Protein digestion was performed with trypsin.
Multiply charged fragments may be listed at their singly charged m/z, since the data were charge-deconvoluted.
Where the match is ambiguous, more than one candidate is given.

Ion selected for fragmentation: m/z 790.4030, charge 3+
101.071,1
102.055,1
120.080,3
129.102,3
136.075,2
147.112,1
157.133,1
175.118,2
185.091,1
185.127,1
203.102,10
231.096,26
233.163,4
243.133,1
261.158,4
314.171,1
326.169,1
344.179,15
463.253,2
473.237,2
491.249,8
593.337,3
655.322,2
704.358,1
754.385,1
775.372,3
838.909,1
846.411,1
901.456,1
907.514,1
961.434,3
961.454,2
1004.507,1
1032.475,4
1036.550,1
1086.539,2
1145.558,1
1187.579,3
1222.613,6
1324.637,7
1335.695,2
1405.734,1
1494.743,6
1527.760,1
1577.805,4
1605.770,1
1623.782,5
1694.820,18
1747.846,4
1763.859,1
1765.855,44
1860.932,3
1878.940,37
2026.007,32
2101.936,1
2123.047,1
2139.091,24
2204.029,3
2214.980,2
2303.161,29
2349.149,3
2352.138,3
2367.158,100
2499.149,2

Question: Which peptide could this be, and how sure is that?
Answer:
1. TELFIAAEGIHTGQFVYC(+57.02)GKK - confident

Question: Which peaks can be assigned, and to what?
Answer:
- Imm-Q, 101.07
- Imm-E, 102.06
- Imm-F, 120.08
- y1-H2O, 129.10
- Imm-Y, 136.08
- y1, 147.11
- internal IA-CO, 157.13
- internal IA, 185.13
- a2, 203.10
- b2, 231.10
- internal LF-CO, 233.16
- internal EL, 243.13
- internal LF, 261.16
- b3-H2O, 326.17
- b3, 344.18
- a4, 463.25
- b4-H2O, 473.24
- b4, 491.25
- y5, 655.32
- y6, 754.39
- y15-H2O^2, 838.91
- y7, 901.46
- y18-H2O^2, 1004.51
- y9, 1086.54
- y10, 1187.58
- y11, 1324.64
- y13, 1494.74
- y14-H2O, 1605.77
- y14, 1623.78
- y15, 1694.82
- y16-H2O, 1747.85
- y16, 1765.86
- y17, 1878.94
- y18, 2026.01
- y19, 2139.09

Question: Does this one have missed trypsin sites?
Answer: 1, after K20.

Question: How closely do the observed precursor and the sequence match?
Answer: We calculate m/z 790.4035, so the error is -0.6 ppm.

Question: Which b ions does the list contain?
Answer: b2, b3 and b4.

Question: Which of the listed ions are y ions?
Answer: y1, y5, y6, y7, y9, y10, y11, y13, y14, y15, y16, y17, y18 and y19.